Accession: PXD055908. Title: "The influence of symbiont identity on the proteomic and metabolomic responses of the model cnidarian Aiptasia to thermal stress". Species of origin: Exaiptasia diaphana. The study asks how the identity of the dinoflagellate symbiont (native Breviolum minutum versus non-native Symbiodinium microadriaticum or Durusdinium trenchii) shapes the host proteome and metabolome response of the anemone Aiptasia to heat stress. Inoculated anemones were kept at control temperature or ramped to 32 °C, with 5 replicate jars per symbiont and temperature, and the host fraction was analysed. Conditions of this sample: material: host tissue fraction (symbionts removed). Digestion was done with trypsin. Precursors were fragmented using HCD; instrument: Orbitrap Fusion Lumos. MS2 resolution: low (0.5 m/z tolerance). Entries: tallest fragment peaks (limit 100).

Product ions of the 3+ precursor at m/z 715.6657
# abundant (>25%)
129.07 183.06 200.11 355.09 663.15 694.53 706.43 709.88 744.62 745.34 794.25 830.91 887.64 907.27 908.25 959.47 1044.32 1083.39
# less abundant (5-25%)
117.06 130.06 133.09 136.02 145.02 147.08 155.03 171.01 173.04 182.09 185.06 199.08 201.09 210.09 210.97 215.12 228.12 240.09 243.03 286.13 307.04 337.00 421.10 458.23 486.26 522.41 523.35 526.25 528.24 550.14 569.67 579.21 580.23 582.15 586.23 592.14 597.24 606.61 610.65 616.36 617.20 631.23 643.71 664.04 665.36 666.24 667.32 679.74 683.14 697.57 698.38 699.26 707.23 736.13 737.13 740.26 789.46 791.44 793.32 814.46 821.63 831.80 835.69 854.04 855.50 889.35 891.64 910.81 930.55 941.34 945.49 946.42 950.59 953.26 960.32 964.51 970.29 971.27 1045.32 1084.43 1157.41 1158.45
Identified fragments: {"y1-H2O": 129.07, "y1": 147.08, "a2": 200.11, "b2-H2O": 210.09, "b2": 228.12, "y2": 307.04, "b4-NH3": 355.09, "y3": 421.10, "y4": 550.14, "y9(2+)": 579.21, "y10(2+)": 643.71, "y5": 665.36, "y11(2+)": 694.53, "precursor-H2O(3+)": 709.88, "y12(2+)": 744.62, "y6": 794.25, "y13(2+)": 830.91, "y14(2+)": 887.64, "y7-H2O": 889.35, "y7": 907.27, "y16(2+)": 959.47, "y8": 1044.32, "y8 isotope": 1045.32, "y9": 1157.41, "y9 isotope": 1158.45}
Best match: QVGSLD[Carbamidomethyl]TTELHLEDENC[Carbamidomethyl]K (fairly confident)
Modifications: carbamidomethylation on D6 and carbamidomethylation on C17; Calculated monoisotopic mass: 2143.9692 Da; Precursor error: +2.8 ppm; Intensity explained: 39%; Protein match: ZP domain-containing protein (A0A913XQT1); Taxon: Exaiptasia diaphana; Precursor neutral mass: 2143.975 Da; Residues whose order the peaks leave open: Q1-V2, G3-S4